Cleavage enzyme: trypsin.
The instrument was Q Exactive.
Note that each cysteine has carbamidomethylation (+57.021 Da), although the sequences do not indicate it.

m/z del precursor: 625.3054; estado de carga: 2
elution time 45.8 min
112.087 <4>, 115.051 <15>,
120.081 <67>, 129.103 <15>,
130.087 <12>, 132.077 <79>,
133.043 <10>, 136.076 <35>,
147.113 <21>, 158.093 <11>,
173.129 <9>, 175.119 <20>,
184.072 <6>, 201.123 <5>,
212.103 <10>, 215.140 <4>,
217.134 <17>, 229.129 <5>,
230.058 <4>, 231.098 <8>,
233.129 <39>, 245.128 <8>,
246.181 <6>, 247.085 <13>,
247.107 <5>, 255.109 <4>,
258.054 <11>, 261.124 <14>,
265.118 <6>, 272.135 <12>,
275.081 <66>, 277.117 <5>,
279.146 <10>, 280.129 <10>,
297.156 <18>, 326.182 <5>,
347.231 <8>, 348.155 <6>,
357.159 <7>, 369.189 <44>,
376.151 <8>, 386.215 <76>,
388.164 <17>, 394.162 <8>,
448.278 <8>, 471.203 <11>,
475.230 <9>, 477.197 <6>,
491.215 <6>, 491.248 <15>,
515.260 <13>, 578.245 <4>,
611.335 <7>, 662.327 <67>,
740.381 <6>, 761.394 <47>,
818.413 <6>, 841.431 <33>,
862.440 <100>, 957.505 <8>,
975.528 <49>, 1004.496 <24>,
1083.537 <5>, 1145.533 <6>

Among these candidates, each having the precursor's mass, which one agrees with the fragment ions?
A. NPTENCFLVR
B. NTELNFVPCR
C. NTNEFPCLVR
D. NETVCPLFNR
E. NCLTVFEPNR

It's E: NCLTVFEPNR. b and y ions matched: 2 for A, 2 for B, 1 for C, 1 for D and 9 for E.

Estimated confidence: near certain
Marked peaks: 862.44: y7, 386.22: y3, 120.08: immonium F, 662.33: y5, 275.08: b2, 975.53: y8, 761.39: y6, 369.19: y3-NH3, 175.12: y1, 388.16: b3, 515.26: y4, 247.09: a2, 272.14: y2-NH3, 258.05: b2-NH3, 471.20: b4-H2O, 158.09: y1-NH3, 133.04: immonium C(cam), 212.10: int. PN, 173.13: int. TV-CO, 201.12: int. TV, 277.12: int. FE, 112.09: immonium R-NH3, 215.14: int. LT